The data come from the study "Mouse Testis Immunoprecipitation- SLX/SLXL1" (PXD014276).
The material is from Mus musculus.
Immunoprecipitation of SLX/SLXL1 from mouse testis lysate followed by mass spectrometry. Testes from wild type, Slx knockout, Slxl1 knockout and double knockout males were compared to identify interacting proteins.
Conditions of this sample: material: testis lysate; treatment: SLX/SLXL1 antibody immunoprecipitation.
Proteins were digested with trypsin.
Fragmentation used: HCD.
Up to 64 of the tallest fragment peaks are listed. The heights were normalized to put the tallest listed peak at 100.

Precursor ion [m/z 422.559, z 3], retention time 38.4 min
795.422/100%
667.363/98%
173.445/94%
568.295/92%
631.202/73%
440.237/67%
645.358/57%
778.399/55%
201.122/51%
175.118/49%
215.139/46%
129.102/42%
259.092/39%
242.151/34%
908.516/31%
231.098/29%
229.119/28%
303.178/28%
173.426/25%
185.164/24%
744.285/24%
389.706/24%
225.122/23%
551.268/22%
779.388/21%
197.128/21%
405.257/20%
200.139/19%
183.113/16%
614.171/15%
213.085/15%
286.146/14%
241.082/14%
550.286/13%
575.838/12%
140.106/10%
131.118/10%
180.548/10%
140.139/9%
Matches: {"VEEIQVQHQR": "firm, 99%"}
Formula: C53H88N18O18
Theoretical neutral mass: 1264.6524 Da
Backbone bonds with an ion: 7 of 9
Protein match: Coiled-coil domain-containing protein 77 (Ccdc77, Q9CZH8)
Organism: Mus musculus
Neutral mass: 1264.655 Da
Order not shown by the fragments: V1-E2, E3-I4
Matched peaks:
175.118: y1+
201.122: a2+
229.119: b2+
231.098: int. EE-CO
241.082: int. EE-H2O
242.151: int. IQ
259.092: int. EE
303.178: y2+
389.706: y6-NH3++
440.237: y3+
550.286: y4-H2O+
551.268: y4-NH3+
568.295: y4+
667.363: y5+
778.399: y6-NH3+
795.422: y6+